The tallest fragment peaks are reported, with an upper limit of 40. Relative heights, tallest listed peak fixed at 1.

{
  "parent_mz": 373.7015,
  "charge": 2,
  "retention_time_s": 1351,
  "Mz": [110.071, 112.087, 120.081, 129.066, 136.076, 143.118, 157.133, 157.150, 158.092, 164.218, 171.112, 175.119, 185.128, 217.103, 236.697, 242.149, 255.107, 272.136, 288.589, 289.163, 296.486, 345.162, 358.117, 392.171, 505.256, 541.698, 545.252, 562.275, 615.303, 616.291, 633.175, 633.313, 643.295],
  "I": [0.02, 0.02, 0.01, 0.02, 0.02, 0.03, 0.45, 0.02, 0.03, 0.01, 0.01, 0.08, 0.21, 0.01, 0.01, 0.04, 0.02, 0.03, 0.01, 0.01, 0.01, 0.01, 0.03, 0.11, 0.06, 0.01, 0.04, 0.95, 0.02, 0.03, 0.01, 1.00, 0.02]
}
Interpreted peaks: 112.09 imm. R-NH3, 129.07 int. AG, 143.12 int. GL-CO, 157.13 a(2), 158.09 y(1)-NH3, 171.11 int. GL, 175.12 y(1), 185.13 b(2), 242.15 b(3), 272.14 y(2)-NH3, 289.16 y(2), 392.17 y(3), 505.26 y(4), 545.25 y(5)-NH3, 562.28 y(5), 616.29 y(6)-NH3, 633.31 y(6)
Call: IAGLCNR
Match probability: 0.99
Alternatives: n/a
Mods: none | Molecular formula: C30H55N11O9S | Calculated monoisotopic mass: 745.3905 Da | Precursor error: -2.7 ppm | Explained intensity: 93% | Bond coverage: 6 of 6

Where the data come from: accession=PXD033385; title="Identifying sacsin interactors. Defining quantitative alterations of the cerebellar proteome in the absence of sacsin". Organisms in this study: Homo sapiens and Mus musculus. The sample was digested using trypsin. Precursors were fragmented using HCD.